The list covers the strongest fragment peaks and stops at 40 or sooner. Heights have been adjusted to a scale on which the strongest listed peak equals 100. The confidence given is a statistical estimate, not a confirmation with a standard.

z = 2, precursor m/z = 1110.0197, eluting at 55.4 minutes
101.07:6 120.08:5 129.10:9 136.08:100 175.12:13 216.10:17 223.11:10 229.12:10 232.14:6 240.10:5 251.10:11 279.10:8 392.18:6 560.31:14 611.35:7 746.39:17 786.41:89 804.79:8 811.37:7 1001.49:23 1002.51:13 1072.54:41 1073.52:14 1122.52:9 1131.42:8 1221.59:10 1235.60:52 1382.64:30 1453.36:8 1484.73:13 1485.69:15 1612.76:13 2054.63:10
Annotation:
mz,ion
101.07,immonium Q
120.08,immonium F
136.08,immonium Y
175.12,y1
216.10,internal-SQ
223.11,internal-YS-28
229.12,b2
232.14,y2
251.10,internal-YS
279.10,internal-DY
392.18,b3
560.31,y5
786.41,y7
1072.54,y10
1235.60,y11
1612.76,y14
Candidates, best first: {"LDYSQETFYATNPETNIGR": "confident"}
Mods: none | Molecular formula: C97H143N25O35 | Theoretical neutral mass: 2218.0178 Da | Cleavages seen: 9 of 18 | Protein: PSP1 C-terminal domain protein (TPHV1_80048, A0A0B7H230) | Precursor neutral mass: 2218.025 Da

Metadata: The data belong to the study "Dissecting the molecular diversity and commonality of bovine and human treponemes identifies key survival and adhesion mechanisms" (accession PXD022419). Sample conditions: material: cell pellet. The peptides come from proteins digested with trypsin. Measurements were performed with Q Exactive as the instrument.